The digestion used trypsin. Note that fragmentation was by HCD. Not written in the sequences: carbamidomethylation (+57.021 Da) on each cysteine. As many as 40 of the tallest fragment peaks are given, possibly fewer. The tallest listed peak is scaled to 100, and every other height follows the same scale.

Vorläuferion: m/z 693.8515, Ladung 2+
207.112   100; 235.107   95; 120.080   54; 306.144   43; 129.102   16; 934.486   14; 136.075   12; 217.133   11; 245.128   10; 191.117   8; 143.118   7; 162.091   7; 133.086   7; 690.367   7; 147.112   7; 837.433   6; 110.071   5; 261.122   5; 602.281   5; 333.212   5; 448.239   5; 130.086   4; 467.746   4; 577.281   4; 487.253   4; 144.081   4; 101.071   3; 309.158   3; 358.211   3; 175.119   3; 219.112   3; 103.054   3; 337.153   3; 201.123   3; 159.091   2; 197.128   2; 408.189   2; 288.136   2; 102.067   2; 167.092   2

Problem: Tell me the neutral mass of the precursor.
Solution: Mass (neutral) 1385.688 Da, computed as (m/z − 1.00728) × 2.

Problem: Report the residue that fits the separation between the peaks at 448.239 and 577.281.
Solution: The interval measures 129.042 and matches glutamate (E), residue mass 129.043.

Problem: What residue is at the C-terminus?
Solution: K, that is, lysine.

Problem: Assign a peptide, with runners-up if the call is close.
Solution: SFAFPFLEDSVK (confidence 99%)

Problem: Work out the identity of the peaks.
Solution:
a2: 207.112
b2: 235.107
Imm-F: 120.080
b3: 306.144
y1-H2O: 129.102
y8: 934.486
FP-CO internal: 217.133
FP internal: 245.128
FA-CO internal: 191.117
y6: 690.367
y1: 147.112
y7: 837.433
PFLED internal: 602.281
y3: 333.212
y4: 448.239
y1-NH3: 130.086
y8++: 467.746
y5: 577.281
PFLE internal: 487.253
PFL internal: 358.211
FA internal: 219.112
b3-H2O: 288.136